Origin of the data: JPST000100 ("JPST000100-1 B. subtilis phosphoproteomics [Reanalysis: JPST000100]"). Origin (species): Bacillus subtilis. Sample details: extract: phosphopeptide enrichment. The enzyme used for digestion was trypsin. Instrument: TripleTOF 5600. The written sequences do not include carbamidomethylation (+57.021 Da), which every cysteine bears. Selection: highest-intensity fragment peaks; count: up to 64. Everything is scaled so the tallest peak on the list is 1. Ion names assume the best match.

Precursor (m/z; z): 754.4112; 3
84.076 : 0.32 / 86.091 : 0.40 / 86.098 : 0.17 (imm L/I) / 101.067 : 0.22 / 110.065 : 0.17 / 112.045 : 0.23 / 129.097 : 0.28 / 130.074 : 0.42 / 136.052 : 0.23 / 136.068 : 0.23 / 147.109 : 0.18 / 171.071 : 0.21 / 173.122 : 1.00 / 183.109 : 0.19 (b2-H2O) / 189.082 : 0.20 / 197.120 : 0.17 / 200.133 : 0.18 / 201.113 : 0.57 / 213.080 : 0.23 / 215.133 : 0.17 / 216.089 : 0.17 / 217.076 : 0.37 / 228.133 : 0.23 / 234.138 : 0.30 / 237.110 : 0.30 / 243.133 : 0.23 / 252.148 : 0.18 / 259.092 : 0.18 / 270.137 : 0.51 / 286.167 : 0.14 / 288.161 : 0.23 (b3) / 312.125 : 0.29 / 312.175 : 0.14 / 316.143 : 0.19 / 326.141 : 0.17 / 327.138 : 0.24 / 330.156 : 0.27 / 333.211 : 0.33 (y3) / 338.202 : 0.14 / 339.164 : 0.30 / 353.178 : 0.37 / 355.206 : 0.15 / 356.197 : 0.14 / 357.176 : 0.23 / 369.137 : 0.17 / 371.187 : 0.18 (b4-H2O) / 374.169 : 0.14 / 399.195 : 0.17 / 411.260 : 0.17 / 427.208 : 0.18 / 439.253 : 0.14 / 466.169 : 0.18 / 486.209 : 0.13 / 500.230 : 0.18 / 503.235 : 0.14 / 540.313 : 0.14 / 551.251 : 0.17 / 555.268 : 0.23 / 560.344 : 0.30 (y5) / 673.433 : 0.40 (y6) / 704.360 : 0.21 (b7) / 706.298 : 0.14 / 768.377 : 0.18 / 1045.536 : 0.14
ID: TVSTVSELVNNTNTQINIVSK (prob. 90%)
PTMs: none
Elemental formula: C95H165N27O36
Monoisotopic mass: 2260.1911 Da
Backbone bonds with an ion: 5 of 20
Protein match: Heme-based aerotactic transducer HemAT (hemAT, O07621)